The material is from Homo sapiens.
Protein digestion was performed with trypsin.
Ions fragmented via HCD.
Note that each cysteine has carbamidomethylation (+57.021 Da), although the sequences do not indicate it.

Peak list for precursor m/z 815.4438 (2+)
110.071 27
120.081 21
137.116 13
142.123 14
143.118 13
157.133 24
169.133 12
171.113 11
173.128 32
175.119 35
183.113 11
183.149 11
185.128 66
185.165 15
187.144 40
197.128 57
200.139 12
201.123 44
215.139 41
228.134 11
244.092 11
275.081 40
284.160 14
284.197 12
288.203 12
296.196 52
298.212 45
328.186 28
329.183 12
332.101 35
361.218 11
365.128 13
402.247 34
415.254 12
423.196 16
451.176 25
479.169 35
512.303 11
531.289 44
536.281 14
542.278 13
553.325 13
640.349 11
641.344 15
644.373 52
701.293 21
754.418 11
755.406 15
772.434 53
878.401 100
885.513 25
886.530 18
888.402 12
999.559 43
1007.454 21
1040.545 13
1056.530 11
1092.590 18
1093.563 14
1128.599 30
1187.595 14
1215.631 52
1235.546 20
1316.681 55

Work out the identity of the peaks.
173.128  int. TV-CO
175.119  y1
183.113  int. TV-H2O
187.144  a2
197.128  b2-H2O
200.139  int. NL-CO
201.123  int. TV
215.139  b2
228.134  int. NL
244.092  int. Q[Deamidated]N
288.203  y2
296.196  b3-H2O
402.247  y3
415.254  b4
531.289  y4
644.373  y5
754.418  y6-H2O
755.406  y6-NH3
772.434  y6
885.513  y7
999.559  y8
1128.599  y9
1215.631  y10
1316.681  y11

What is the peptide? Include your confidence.
LTVTSQ[Deamidated]NLQLENLR (confidence 99%)

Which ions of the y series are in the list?
y1, y2, y3, y4, y5, y6, y7, y8, y9, y10 and y11.

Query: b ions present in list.
b2 and b4.

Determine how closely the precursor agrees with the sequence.
A theoretical m/z of 815.4440 puts the error at -0.2 ppm.